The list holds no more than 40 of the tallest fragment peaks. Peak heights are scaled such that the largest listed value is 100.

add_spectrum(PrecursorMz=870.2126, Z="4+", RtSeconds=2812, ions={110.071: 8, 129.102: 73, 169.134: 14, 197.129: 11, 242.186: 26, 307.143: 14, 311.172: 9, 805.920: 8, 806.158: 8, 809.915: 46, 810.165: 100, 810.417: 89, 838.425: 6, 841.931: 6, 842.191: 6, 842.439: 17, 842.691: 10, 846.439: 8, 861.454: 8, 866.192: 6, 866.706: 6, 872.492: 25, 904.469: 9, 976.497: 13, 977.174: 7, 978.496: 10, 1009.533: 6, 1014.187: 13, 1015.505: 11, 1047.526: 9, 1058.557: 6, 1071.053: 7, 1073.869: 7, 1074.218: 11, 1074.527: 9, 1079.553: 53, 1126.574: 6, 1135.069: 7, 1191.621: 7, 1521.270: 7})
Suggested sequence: LKPVNSEETVLQALHQYNLQYHPLILEC[Carbamidomethyl]K (90%)
Modifications: carbamidomethylation on C28
Formula: C157H249N41O46S
Calculated monoisotopic mass: 3476.8126 Da
Neutral mass: 3476.821 Da
Order not fixed by the main ion series: L1-K2, P3-V4, N5-L14, H15-H22, P23-E27, C28-K29
Explained peaks: imm. H = 110.071; y1-H2O = 129.102; b2 = 242.186; y2 = 307.143; int. PVN = 311.172; y27^4+ = 809.915; y27^4+ isotope = 810.165; y27^4+ 2nd isotope = 810.417; y7 = 872.492; y15^2+ = 978.496; y25^3+ = 1014.187; y27^3+ = 1079.553

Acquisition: Conditions of this sample: run type: standard. Fragmentation = HCD. Material: synthetic peptides.